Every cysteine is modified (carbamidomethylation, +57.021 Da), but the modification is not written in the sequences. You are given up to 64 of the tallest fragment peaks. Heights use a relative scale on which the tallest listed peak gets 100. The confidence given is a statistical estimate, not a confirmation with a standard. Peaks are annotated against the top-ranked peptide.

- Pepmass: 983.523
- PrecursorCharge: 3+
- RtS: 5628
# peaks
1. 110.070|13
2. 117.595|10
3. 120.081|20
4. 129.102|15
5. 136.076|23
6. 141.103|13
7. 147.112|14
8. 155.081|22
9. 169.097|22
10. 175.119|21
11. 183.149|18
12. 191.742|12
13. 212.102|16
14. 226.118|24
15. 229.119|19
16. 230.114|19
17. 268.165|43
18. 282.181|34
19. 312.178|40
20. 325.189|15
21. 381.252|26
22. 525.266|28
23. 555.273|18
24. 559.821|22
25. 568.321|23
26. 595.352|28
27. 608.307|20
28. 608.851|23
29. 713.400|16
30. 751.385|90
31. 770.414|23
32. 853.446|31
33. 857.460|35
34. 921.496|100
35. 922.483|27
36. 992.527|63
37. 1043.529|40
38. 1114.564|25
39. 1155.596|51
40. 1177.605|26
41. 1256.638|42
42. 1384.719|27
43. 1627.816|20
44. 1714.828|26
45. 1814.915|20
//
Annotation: b(10) at 921.496 | y(6) at 751.385 | y(9) at 992.527 | y(10) at 1155.596 | PAV internal at 268.165 | y(11) at 1256.638 | y(2) at 312.178 | b(3) at 282.181 | b(6) at 595.352 | y(12) at 1384.719 | b(4) at 381.252 | y(23)++ at 1177.605 | y(16) at 1714.828 | Imm-Y at 136.076 | PA internal at 169.097 | y(1) at 175.119 | y(15) at 1627.816 | QT internal at 230.114 | a(2) at 183.149 | y(4) at 555.273 | QT-H2O internal at 212.102 | PVQ internal at 325.189 | Imm-H at 110.070 | PA-CO internal at 141.103
Peptide: LPAVVDPASALTVSGSVQTYAGLPVQDHR
Estimated probability: 99%
Calculated mass: 2947.5403 Da
Protein's organism: Toxoplasma gondii
Residues whose order the peaks leave open: L1-A3, V5-D6, P7-A10, L11-V13, G15-V17, A21-L23, P24-V25, Q26-D27

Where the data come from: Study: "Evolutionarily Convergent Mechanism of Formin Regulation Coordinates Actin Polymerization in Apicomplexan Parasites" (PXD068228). The biological source of the sample is Toxoplasma gondii ME49. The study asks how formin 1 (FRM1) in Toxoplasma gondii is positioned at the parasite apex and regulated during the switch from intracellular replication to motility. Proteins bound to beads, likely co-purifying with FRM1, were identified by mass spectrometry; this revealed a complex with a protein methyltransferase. Sample conditions: strain: ME49; extract: in-gel tryptic digest. Digested with trypsin. Data were collected on Orbitrap Eclipse.